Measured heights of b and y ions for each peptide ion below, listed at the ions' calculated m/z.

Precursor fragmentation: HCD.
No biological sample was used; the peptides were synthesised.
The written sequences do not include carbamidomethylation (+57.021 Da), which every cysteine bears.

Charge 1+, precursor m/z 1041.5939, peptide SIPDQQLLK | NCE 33
- 147.113 (30) <y1>
- 260.197 (50) <y2>
- 373.281 (80) <y3>
- 501.340 (100) <y4>
- 629.398 (200) <y5>
- 669.320 (90) <b6>
- 744.425 (30) <y6>
- 782.404 (80) <b7>
- 841.478 (999) <y7>
- 954.562 (30) <y8>

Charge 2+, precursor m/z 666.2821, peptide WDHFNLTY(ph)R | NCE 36
- 175.119 (240) <y1>
- 418.149 (90) <y2>
- 439.172 (310) <b3>
- 515.729 (390) <y7^2+>
- 519.196 (270) <y3>
- 573.242 (90) <y8^2+>
- 586.241 (20) <b4>
- 632.280 (320) <y4>
- 700.284 (20) <b5>
- 746.323 (869) <y5>
- 893.392 (999) <y6>
- 1030.451 (110) <y7>
- 1145.478 (60) <y8>

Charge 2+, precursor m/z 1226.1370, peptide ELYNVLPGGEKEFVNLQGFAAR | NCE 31
- 175.119 (40) <y1>
- 243.134 (120) <b2>
- 406.197 (80) <b3>
- 464.262 (40) <y4>
- 520.240 (230) <b4>
- 521.283 (80) <y5>
- 619.309 (360) <b5>
- 649.342 (70) <y6>
- 732.393 (100) <b6>
- 762.426 (50) <y7>
- 783.407 (30) <y14^2+>
- 860.444 (629) <y16^2+>
- 876.469 (140) <y8>
- 916.986 (200) <y17^2+>
- 966.521 (40) <y18^2+>
- 975.537 (70) <y9>
- 1023.542 (60) <y19^2+>
- 1105.074 (50) <y20^2+>
- 1122.605 (130) <y10>
- 1200.626 (30) <b11>
- 1251.648 (120) <y11>
- 1379.743 (70) <y12>
- 1565.807 (60) <y14>
- 1622.828 (90) <y15>
- 1719.881 (999) <y16>
- 1832.965 (140) <y17>

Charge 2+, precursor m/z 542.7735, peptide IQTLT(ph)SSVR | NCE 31
- 175.119 (160) <y1>
- 242.150 (899) <b2>
- 274.187 (60) <y2>
- 343.198 (240) <b3>
- 361.219 (150) <y3>
- 371.678 (30) <y6^2+>
- 422.202 (30) <y7^2+>
- 448.251 (430) <y4>
- 486.232 (50) <y8^2+>
- 629.265 (110) <y5>
- 742.349 (80) <y6>
- 843.397 (999) <y7>

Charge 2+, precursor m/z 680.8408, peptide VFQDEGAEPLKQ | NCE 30
- 147.076 (999) <y1>
- 247.144 (370) <b2>
- 275.171 (500) <y2>
- 375.203 (130) <b3>
- 485.308 (989) <y4>
- 490.230 (110) <b4>
- 557.772 (140) <y10^2+>
- 614.351 (90) <y5>
- 631.307 (60) <y11^2+>
- 685.388 (70) <y6>
- 742.409 (310) <y7>
- 871.452 (230) <y8>
- 876.373 (70) <b8>
- 986.479 (549) <y9>
- 1086.510 (100) <b10>
- 1114.537 (400) <y10>
- 1261.606 (80) <y11>

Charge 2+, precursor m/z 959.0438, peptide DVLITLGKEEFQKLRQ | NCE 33
- 147.076 (90) <y1>
- 215.103 (999) <b2>
- 303.178 (90) <y2>
- 328.187 (739) <b3>
- 416.262 (70) <y3>
- 441.271 (90) <b4>
- 542.318 (70) <b5>
- 544.357 (80) <y4>
- 603.336 (30) <y9^2+>
- 631.846 (60) <y10^2+>
- 672.415 (70) <y5>
- 688.388 (60) <y11^2+>
- 738.912 (60) <y12^2+>
- 795.454 (20) <y13^2+>
- 819.484 (150) <y6>
- 851.996 (10) <y14^2+>
- 948.526 (140) <y7>

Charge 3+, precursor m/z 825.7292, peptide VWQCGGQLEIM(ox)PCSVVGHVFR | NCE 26
- 175.119 (100) <y1>
- 286.155 (849) <b2>
- 414.214 (350) <b3>
- 574.244 (100) <b4>
- 579.298 (749) <y10^2+>
- 615.336 (300) <y5>
- 652.816 (350) <y11^2+>
- 709.358 (250) <y12^2+>
- 714.405 (150) <y6>
- 773.879 (300) <y13^2+>
- 813.473 (100) <y7>
- 830.421 (300) <y14^2+>
- 894.450 (150) <y15^2+>
- 900.505 (200) <y8>
- 922.961 (150) <y16^2+>
- 929.430 (150) <b8>
- 951.472 (599) <y17^2+>
- 1031.487 (849) <y18^2+>
- 1058.472 (200) <b9>
- 1060.536 (100) <y9>
- 1095.516 (500) <y19^2+>
- 1157.588 (999) <y10>
- 1171.556 (100) <b10>
- 1304.624 (150) <y11>
- 1318.592 (100) <b11>